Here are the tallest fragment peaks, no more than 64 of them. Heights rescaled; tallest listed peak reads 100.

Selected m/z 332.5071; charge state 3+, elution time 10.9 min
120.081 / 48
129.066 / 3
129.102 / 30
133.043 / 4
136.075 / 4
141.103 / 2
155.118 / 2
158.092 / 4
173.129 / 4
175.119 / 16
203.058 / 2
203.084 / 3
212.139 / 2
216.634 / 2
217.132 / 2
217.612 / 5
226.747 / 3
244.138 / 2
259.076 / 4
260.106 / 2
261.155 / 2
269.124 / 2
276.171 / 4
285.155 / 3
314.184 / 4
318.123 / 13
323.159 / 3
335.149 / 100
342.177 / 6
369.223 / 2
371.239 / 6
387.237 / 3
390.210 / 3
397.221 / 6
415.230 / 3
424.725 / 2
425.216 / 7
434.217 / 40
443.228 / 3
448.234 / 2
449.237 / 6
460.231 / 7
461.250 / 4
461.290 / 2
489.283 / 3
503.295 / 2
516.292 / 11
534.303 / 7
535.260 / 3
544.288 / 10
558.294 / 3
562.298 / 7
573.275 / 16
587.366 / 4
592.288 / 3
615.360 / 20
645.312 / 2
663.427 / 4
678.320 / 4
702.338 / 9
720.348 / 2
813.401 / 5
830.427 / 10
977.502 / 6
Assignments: [(120.08, "immonium F"), (129.07, "int. GA"), (133.04, "immonium C(cam)"), (158.09, "y(1)-NH3"), (175.12, "y(1)"), (217.61, "y(3)++"), (260.11, "int. VC[Carbamidomethyl]"), (276.17, "b(2)"), (314.18, "int. KGAG"), (318.12, "y(2)-NH3"), (323.16, "y(6)-H2O++"), (335.15, "y(2)"), (424.73, "y(8)++"), (434.22, "y(3)"), (461.25, "b(5)"), (534.30, "a(6)"), (535.26, "y(4)"), (544.29, "b(6)-H2O"), (562.30, "b(6)"), (592.29, "y(5)"), (645.31, "y(6)-H2O"), (702.34, "y(7)-H2O"), (720.35, "y(7)"), (830.43, "y(8)-H2O")]
Suggested sequence: FKGAGTVC[Carbamidomethyl]R
Certainty: fair
Next best: -
Measured neutral mass: 994.499 Da

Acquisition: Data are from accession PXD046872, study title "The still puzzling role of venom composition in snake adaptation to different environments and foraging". Sample conditions: material: venom (pooled per species); extract: in-solution tryptic digest (FASP); setting: wild-caught, Amazon rainforest. The proteins were cleaved with trypsin. Source instrument: Orbitrap Exploris 480.